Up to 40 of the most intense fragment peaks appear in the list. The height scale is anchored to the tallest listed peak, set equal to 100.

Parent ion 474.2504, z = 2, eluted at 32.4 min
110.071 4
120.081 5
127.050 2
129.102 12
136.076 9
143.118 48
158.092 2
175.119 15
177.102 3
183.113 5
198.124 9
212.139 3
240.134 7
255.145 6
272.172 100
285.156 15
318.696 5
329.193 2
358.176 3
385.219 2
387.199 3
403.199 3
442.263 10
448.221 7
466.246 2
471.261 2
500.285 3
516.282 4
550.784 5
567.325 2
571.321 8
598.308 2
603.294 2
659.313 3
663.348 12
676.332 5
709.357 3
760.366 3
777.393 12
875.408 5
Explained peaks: 175.119 y1; 272.172 y2; 387.199 y3; 500.285 y4; 663.348 y5; 777.393 y6; 285.156 b2; 448.221 b3; 676.332 b5; 158.092 y1-NH3; 255.145 y2-NH3; 760.366 y6-NH3; 659.313 b5-NH3; 143.118 a1; 136.076 immonium Y
Leading candidate: (+57.02)-LNYLDPR
Posterior probability: 0.90
Modified residues: carbamidomethylation on the N-terminus
Elemental formula: C42H66N12O13
Error: -1.0 ppm
Residues whose order the peaks leave open: none

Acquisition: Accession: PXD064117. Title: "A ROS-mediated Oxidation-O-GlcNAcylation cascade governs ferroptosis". The specimen is from Homo sapiens. The sample: material: immunoprecipitated FOXK2 protein; extract: FOXK2 immunoprecipitation, S-Trap digest. Proteolysis was carried out with trypsin. The mass spectrometer used was Orbitrap Fusion Lumos, with HCD as the fragmentation method.